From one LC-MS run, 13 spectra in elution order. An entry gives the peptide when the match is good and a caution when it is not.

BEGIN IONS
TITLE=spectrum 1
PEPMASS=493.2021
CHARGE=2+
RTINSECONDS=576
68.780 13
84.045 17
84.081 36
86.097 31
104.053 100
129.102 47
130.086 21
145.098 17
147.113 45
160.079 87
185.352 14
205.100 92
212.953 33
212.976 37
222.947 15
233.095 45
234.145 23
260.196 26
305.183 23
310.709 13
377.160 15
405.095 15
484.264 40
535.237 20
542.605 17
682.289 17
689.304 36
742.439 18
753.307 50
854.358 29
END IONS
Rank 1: MTAM(ox)DN(deam)ASK (0.98)
Monoisotopic mass: 984.3892 Da
Precursor neutral mass: 984.390 Da
Residues whose order the peaks leave open: A3-M4, D5-N6
Peak assignments:
imm. K-NH3: 84.08
imm. M: 104.05
y1-H2O: 129.10
y1-NH3: 130.09
y1: 147.11
a2: 205.10
b2: 233.10
y2: 234.15
y3: 305.18
y7^2: 377.16
y5: 535.24
y7: 753.31
y8: 854.36

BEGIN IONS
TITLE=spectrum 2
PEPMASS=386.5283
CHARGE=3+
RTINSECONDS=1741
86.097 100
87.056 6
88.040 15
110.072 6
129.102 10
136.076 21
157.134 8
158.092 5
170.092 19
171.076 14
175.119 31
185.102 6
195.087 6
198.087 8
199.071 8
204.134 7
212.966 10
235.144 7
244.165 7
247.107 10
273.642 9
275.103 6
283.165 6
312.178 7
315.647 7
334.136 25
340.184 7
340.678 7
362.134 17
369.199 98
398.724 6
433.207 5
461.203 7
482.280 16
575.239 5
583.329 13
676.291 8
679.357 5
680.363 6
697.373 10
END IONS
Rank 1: DT(-h2o)YVNTIGHR (0.45); else D(-h2o)TYVNTIGHR (0.40)
Positional isomers that this scan does not fully resolve.
Precursor neutral mass: 1156.563 Da
Peak assignments, assuming the first:
imm. L/I: 86.10
imm. N: 87.06
a1: 88.04
imm. H: 110.07
imm. Y: 136.08
y1-NH3: 158.09
a2: 171.08
y1: 175.12
y3^2: 185.10
int(GH): 195.09
b2: 199.07
int(T(-h2o)Y): 247.11
y5-H2O^2: 283.17
y2: 312.18
a3: 334.14
y6-H2O^2: 340.18
y6-NH3^2: 340.68
b3: 362.13
y3: 369.20
y7^2: 398.72
a4: 433.21
b4: 461.20
y4: 482.28
y5: 583.33
b6: 676.29
y6-H2O: 679.36
y6: 697.37

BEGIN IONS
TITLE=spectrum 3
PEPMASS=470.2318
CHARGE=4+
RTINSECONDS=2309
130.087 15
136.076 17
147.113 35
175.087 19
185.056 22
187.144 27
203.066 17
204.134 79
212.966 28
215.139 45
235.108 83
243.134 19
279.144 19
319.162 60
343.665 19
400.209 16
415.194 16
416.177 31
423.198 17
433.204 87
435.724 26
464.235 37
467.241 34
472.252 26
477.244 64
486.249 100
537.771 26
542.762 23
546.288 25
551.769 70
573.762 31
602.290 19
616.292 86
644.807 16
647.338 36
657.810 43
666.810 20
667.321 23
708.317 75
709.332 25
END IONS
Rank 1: ERRDEIATMETINN(deam)GK (0.99)
Monoisotopic mass: 1876.8949 Da
Precursor neutral mass: 1876.898 Da
Residues whose order the peaks leave open: E1-D4
Peak assignments:
y1-NH3: 130.09
y1: 147.11
int(TI-CO): 187.14
y2: 204.13
int(TI): 215.14
int(EI): 243.13
b4^2: 279.14
y3: 319.16
b5^2: 343.67
b6^2: 400.21
y4-H2O: 415.19
y4-NH3: 416.18
y4: 433.20
b7^2: 435.72
b8-H2O^2: 477.24
b8^2: 486.25
b9-H2O^2: 542.76
y5: 546.29
b9^2: 551.77
b10^2: 616.29
y6: 647.34
b11-H2O^2: 657.81
b11^2: 666.81

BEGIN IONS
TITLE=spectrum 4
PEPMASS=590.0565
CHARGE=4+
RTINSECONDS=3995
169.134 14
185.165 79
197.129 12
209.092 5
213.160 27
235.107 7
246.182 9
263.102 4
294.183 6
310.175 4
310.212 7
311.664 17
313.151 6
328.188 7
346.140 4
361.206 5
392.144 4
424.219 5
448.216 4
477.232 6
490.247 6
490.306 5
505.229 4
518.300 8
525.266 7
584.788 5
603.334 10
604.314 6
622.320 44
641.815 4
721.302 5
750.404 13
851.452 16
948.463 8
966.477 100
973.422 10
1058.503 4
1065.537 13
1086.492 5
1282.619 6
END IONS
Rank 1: EPIPVLPTVHYNM(ox)GGIPTNYK as its M+1 isotope (0.85)
Monoisotopic mass: 2355.1933 Da
Precursor neutral mass: 2356.197 Da (M+1 peak)
Residues whose order the peaks leave open: E1-I16, Y20-K21
Peak assignments:
b2-H2O: 209.09
y2: 310.18
int(IPV): 310.21
y5^2: 311.66
int(PTN): 313.15
y3: 424.22
b5-H2O: 518.30
y4: 525.27
y5-H2O: 604.31
y5: 622.32

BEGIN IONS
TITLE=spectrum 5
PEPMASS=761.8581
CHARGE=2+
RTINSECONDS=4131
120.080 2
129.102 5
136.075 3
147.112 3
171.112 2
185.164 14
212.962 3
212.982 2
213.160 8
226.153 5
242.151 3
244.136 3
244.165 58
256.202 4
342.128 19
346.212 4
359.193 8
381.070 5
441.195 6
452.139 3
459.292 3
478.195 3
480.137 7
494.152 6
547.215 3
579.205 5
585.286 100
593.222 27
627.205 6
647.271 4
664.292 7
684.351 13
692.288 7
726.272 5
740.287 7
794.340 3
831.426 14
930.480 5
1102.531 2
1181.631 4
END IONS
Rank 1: VLC(triox)GGDVFVPEDPK (0.85)
Monoisotopic mass: 1521.7021 Da
Precursor neutral mass: 1521.702 Da
Residues whose order the peaks leave open: V1-L2, C3-G4, P10-E11
Peak assignments:
imm. F: 120.08
y1-H2O: 129.10
y1: 147.11
a2: 185.16
b2: 213.16
y2-H2O: 226.15
y2: 244.17
int(PED): 342.13
int(VFV): 346.21
y3: 359.19
int(C(triox)GGD): 381.07
int(VPED): 441.20
b5: 478.20
y5: 585.29
b6: 593.22
y12-NH3^2: 647.27
a7: 664.29
y6: 684.35
b7: 692.29
y7: 831.43
y8: 930.48
y10: 1102.53

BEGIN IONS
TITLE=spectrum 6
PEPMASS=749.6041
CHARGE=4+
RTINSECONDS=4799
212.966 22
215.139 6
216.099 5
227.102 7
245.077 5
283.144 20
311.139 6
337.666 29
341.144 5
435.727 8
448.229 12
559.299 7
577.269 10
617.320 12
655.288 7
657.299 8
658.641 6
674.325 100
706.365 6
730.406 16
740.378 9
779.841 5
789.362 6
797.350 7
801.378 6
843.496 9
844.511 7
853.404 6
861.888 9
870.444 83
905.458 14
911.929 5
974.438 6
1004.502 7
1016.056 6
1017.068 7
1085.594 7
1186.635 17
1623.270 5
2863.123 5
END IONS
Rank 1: TSNTDGVNSFLDKVDEVSSEPVPESWR as its M+1 isotope (0.55)
Precursor neutral mass: 2994.387 Da (M+1 peak)
Peak assignments:
int(NT): 216.10
int(EP): 227.10
int(DE): 245.08
y5^2: 337.67
y7^2: 435.73
y3: 448.23
y4: 577.27
y5-NH3: 657.30
y5: 674.33
b16^2: 861.89
y7: 870.44

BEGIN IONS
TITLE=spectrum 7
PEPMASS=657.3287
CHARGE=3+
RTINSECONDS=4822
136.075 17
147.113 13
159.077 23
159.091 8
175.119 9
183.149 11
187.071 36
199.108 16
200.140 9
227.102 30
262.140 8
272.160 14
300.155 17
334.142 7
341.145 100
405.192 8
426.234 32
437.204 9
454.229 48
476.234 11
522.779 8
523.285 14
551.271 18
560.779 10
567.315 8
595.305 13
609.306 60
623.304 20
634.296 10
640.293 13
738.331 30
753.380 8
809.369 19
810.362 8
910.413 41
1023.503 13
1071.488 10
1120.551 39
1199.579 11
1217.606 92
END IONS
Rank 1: DAIPENLPPLTADFAE(me)DK (0.90)
Monoisotopic mass: 1968.9680 Da
Precursor neutral mass: 1968.964 Da
Residues whose order the peaks leave open: D1-A2, P4-N6, A15-E16
Peak assignments:
y1: 147.11
a2: 159.08
b2: 187.07
int(PE-CO): 199.11
int(PE): 227.10
y2: 262.14
a3: 272.16
b3: 300.16
int(ADF): 334.14
int(PEN): 341.15
int(IPEN): 454.23
y4: 476.23
y10^2: 560.78
y16^3: 595.31
y11^2: 609.31
y5: 623.30
b6: 640.29
y6: 738.33
b7: 753.38
y7: 809.37
y8: 910.41
y9: 1023.50
y10: 1120.55
y11: 1217.61

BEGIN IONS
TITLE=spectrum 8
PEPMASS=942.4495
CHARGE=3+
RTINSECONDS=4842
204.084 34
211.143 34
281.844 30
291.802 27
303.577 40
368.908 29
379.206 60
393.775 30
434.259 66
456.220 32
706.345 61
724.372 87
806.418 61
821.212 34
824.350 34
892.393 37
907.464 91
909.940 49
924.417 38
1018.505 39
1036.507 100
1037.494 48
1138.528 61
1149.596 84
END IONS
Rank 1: HQLPFTPGMEFSGM(ox)VLETGTDVSTVK as its M+1 isotope (0.85)
Monoisotopic mass: 2823.3459 Da
Precursor neutral mass: 2824.327 Da (M+1 peak)
Residues whose order the peaks leave open: H1-L3, P4-T6, P7-E10, F11-V15, G19-V22, S23-K26
Peak assignments:
int(LP): 211.14
b3: 379.21
y4: 434.26
b6: 724.37
y8: 806.42
y9: 907.46
y10-H2O: 1018.51
y10: 1036.51
b10: 1138.53
y11: 1149.60

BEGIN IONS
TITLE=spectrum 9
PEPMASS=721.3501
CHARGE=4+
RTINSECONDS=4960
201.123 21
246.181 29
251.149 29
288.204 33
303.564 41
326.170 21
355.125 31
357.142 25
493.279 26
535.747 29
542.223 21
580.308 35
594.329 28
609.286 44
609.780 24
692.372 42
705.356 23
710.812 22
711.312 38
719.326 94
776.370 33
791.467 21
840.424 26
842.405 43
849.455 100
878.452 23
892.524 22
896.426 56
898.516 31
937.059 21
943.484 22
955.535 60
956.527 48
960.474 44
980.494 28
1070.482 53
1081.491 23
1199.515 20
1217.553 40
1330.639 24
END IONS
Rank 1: HLEISFDNNFLIPSGDGQC(pam)QNSFVK as its M+2 isotope (0.99)
Monoisotopic mass: 2879.3548 Da
Precursor neutral mass: 2881.371 Da (M+2 peak)
Residues whose order the peaks leave open: H1-L2, E3-I4, F6-D7, P13-D16, G17-Q18, C19-Q20, N21-F23, V24-K25
Peak assignments:
int(IS): 201.12
y2: 246.18
b2: 251.15
int(PSGD): 357.14
b4: 493.28
b9^2: 535.75
int(PSGDGQ): 542.22
b5: 580.31
y5: 594.33
b10^2: 609.29
y6-NH3: 705.36
y13-NH3^2: 710.81
y13-NH3^2 M+1: 711.31
y13^2: 719.33
b7: 842.41
y7: 896.43
b9: 1070.48
y9: 1081.49
b10: 1217.55
b11: 1330.64

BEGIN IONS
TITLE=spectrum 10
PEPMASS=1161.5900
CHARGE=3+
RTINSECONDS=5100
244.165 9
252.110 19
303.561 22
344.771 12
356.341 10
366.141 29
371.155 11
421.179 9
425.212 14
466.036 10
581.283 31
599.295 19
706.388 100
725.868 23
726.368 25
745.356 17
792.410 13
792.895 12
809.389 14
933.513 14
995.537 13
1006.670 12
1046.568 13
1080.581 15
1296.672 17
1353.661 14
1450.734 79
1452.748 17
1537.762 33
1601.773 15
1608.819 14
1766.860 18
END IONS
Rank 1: NHFSIPLSVYGGDTLLGTASPGSEFNIPLASYR as its M+2 isotope (0.90)
Monoisotopic mass: 3479.7361 Da
Precursor neutral mass: 3481.748 Da (M+2 peak)
Residues whose order the peaks leave open: N1-H2, F3-I5, P6-V9, Y10-L15, G17-T18, S23-E24, N26-I27, P28-A30, S31-R33
Peak assignments:
b2: 252.11
int(PGSE): 371.16
y3: 425.21
b5-H2O: 581.28
b5: 599.30
y6: 706.39
y13^2: 725.87
y13^2 M+1: 726.37
b7-NH3: 792.41
b15-NH3^2: 792.90
y8: 933.51
b9: 995.54
y9: 1080.58
y11: 1296.67
y12: 1353.66
y13: 1450.73
y14: 1537.76
b15: 1601.77
y15: 1608.82
y17: 1766.86

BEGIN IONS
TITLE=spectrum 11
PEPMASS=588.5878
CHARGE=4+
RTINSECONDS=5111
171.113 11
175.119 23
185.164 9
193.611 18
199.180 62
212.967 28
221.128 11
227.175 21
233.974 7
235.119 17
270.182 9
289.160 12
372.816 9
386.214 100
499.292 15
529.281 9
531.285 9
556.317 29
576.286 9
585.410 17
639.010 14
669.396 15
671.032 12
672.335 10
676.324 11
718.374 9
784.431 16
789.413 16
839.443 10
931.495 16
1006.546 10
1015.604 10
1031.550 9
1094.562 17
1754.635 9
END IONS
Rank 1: LILPHVDVQLKYFDLGLPNR as its M+1 isotope (0.99)
Monoisotopic mass: 2349.3209 Da
Precursor neutral mass: 2350.322 Da (M+1 peak)
Residues whose order the peaks leave open: P4-V6, D7-Q9, L10-K11
Peak assignments:
int(LG): 171.11
y1: 175.12
y3^2: 193.61
a2: 199.18
b2: 227.18
int(PH): 235.12
y2: 289.16
y3: 386.21
y4: 499.29
y5: 556.32
y6: 669.40
y17^3: 671.03
y7: 784.43
y14^2: 839.44
y8: 931.50
b9: 1015.60
y9: 1094.56

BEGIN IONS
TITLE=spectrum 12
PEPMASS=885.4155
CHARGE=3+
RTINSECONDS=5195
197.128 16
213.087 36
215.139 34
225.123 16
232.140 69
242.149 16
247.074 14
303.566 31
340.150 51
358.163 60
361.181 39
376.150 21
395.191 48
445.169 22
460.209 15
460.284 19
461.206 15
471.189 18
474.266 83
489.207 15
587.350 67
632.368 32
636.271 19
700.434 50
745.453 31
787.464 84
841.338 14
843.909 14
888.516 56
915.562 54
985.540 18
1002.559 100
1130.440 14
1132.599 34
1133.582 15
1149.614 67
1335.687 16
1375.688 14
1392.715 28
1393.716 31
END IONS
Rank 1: ELDMFPDYSYGWFNTSLILEGR as its M+1 isotope (0.99)
Monoisotopic mass: 2652.2206 Da
Precursor neutral mass: 2653.225 Da (M+1 peak)
Residues whose order the peaks leave open: E1-D3, P6-Y10, G21-R22
Peak assignments:
int(PD): 213.09
a2: 215.14
b2-H2O: 225.12
y2: 232.14
int(DM): 247.07
b3-H2O: 340.15
b3: 358.16
y3: 361.18
int(PDY): 376.15
a4: 461.21
b4-H2O: 471.19
y4: 474.27
b4: 489.21
y5: 587.35
b5: 636.27
y6: 700.43
y7: 787.46
y8: 888.52
y9-NH3: 985.54
y9: 1002.56
y10-NH3: 1132.60
y10: 1149.61
y11: 1335.69
y12-NH3: 1375.69
y12: 1392.72
y12 M+1: 1393.72

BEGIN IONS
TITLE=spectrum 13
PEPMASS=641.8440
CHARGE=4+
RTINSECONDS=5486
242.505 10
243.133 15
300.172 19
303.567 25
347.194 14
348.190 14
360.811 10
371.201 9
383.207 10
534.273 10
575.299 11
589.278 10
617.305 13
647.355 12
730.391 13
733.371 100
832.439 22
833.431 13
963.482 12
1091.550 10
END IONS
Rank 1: LWAYLTIQQLLEQMVSALDAEK as its M+1 isotope (0.90)
Monoisotopic mass: 2562.3404 Da
Precursor neutral mass: 2563.347 Da (M+1 peak)
Residues whose order the peaks leave open: L1-W2, T6-E12, S16-A17, L18-D19, A20-K22
Peak assignments:
int(LE): 243.13
b2: 300.17
y3: 347.19
int(AYL): 348.19
b3: 371.20
b4: 534.27
y5: 575.30
b5: 647.36
b6-H2O: 730.39
y7: 733.37
y8: 832.44
y9: 963.48
y10: 1091.55

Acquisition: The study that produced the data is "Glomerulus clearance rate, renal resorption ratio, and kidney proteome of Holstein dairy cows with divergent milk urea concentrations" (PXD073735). Origin (species): Bos taurus. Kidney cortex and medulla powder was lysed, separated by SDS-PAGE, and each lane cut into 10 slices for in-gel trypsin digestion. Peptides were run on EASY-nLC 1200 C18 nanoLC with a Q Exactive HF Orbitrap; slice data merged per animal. Sample details: strain: German Holstein; material: kidney cortex and medulla; medium: total mixed ration, 15% crude protein. The proteins had been digested by trypsin. Instrument = Q Exactive HF.